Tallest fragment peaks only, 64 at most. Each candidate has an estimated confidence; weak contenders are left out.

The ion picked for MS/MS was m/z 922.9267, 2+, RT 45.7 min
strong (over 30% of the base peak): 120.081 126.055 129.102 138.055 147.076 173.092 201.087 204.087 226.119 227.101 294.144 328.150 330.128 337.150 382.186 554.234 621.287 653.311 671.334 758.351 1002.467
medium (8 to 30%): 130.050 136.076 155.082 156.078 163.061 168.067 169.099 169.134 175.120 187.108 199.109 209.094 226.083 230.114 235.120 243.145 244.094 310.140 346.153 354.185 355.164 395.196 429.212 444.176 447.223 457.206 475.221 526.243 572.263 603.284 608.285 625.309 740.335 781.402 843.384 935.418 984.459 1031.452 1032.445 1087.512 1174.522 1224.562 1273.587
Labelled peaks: 147.076 = y1; 294.144 = y2; 395.196 = y3; 621.287 = y5; 758.351 = y6; 1002.467 = y8; 1174.522 = y10; 1273.587 = y11; 201.087 = b2; 330.128 = b3; 444.176 = b4; 572.263 = b5; 671.334 = b6; 843.384 = b8; 1087.512 = b10; 1224.562 = b11; 130.050 = y1-NH3; 603.284 = y5-H2O; 740.335 = y6-H2O; 984.459 = y8-H2O; 173.092 = a2; 310.140 = int. PET-H2O; 328.150 = int. PET; 382.186 = int. PFH; 475.221 = int. PETF; 608.285 = int. PFHPE; 120.081 = imm F
Plausible peptides:
1. AEENKVGDPFHPETFQ - 0.99
Calculated mass: 1843.8377 Da | Precursor error: +0.6 ppm | Intensity explained: 48% | Cleavages seen: 11 of 15 | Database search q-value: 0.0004 | Precursor neutral mass: 1843.839 Da | Peptide ends: one end was not made by the enzyme | Order not fixed by the main ion series: A1-E2, G7-D8, P9-F10, P12-E13

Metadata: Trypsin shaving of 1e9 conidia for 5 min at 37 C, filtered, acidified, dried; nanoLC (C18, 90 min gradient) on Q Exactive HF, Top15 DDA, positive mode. Recorded for this sample: material: conidial surface peptides (trypsin shaving); medium: potato dextrose agar. Protease for the digest: trypsin. Mass spectrometer: Q Exactive HF.